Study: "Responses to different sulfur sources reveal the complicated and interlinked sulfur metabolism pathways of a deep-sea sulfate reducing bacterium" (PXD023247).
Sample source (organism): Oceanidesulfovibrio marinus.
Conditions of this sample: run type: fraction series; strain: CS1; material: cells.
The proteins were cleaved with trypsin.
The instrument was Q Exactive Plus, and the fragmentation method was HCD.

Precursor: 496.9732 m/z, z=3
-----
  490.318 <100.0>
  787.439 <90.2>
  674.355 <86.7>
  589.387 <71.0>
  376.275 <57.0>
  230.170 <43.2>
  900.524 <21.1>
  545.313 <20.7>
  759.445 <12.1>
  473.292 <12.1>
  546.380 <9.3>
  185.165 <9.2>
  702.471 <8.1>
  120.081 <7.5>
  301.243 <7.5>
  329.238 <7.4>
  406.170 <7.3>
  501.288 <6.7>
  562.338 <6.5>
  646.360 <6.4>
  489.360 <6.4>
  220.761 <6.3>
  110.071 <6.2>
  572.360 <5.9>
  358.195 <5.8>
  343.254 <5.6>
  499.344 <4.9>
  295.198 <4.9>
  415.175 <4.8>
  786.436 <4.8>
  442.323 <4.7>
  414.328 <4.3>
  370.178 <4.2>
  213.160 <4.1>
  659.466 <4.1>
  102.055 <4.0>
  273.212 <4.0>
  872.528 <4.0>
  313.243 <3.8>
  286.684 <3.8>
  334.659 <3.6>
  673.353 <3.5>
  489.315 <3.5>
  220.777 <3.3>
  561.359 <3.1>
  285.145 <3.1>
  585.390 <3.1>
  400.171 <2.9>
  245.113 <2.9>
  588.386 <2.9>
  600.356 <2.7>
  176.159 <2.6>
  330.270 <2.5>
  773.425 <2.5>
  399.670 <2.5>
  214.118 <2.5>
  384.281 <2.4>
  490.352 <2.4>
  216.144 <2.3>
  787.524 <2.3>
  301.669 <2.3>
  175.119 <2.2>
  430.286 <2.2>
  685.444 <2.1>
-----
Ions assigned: 490.318 (y2), 787.439 (b5), 674.355 (b4), 589.387 (y3), 376.275 (y1), 230.170 (intact tag), 900.524 (b6), 545.313 (b3), 759.445 (a5), 473.292 (y2-NH3), 185.165 (int. IV-CO), 702.471 (y4), 646.360 (a4), 572.360 (y3-NH3), 343.254 (b1), 295.198 (y3²⁺), 213.160 (int. IV), 102.055 (imm(E)), 872.528 (a6), 286.684 (y3-NH3²⁺), 214.118 (int. VN), 430.286 (b2), 685.444 (y4-NH3)
Call: (tmt)-LSDELIVNK(tmt)
Conf.: firm, 99%
Modified residues: a TMT 6/10/11-plex tag on the N-terminus and a TMT 6/10/11-plex tag on K9; Calculated mass: 1487.8965 Da; Precursor error: +0.9 ppm; Intensity explained: 77%; Bonds covered: 8 of 8; Neutral mass: 1487.898 Da; Order taken from the database: none